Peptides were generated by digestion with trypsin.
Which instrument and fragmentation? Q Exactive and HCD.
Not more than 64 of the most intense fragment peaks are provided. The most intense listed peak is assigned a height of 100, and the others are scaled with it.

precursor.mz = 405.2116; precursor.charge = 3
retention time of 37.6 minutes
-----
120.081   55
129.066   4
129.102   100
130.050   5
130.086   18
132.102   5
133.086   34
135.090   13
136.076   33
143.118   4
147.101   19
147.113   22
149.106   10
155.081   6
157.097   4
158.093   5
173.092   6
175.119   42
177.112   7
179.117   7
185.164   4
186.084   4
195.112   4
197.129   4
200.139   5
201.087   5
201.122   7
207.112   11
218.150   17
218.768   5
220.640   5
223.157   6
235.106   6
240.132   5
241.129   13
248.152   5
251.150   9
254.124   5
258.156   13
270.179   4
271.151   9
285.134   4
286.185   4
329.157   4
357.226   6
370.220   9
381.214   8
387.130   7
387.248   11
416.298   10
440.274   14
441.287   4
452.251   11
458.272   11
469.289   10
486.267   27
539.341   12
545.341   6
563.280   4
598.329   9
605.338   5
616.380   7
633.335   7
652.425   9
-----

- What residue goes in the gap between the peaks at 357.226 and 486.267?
  Gap: 129.041 | Match: glutamate (E) | Residue mass: 129.043

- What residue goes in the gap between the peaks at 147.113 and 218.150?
  Here the gap is 71.037, a match for alanine (A) with its residue mass of 71.037.

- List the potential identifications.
  TRVEFEAYAK
Probability correct: 99%

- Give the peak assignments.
  * 147.11 = y1
* 218.15 = y2
* 381.21 = y3
* 452.25 = y4
* 258.16 = b2
* 357.23 = b3
* 179.12 = b3 2+
* 486.27 = b4
* 633.34 = b5
* 129.10 = y1-H2O
* 130.09 = y1-NH3
* 200.14 = y2-H2O
* 201.12 = y2-NH3
* 563.28 = y5-H2O
* 241.13 = b2-NH3
* 458.27 = a4
* 605.34 = a5
* 120.08 = immonium F
* 136.08 = immonium Y